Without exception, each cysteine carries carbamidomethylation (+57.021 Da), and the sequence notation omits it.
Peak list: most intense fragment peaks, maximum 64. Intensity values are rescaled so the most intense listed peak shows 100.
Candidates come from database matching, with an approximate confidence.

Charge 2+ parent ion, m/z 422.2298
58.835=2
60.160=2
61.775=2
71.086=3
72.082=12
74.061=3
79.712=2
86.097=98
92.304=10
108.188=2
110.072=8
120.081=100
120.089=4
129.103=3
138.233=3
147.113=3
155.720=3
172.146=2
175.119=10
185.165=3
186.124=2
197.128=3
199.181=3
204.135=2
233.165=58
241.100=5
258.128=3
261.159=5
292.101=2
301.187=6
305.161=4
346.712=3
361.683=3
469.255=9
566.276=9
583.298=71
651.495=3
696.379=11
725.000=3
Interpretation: FLANHNK (80%)
Peak labels: imm L/I = 86.097 | imm H = 110.072 | imm F = 120.081 | y1-18 = 129.103 | y1 = 147.113 | a2 = 233.165 | b2 = 261.159 | b5-17 = 566.276 | b5 = 583.298 | y6 = 696.379

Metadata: Species: Mus musculus. Sample conditions: strain: MC38; tumor type: colorectal cancer; extract: membrane-enriched fraction. Enzymatic digestion was performed using trypsin. Spectra from Q Exactive, fragmentation method HCD.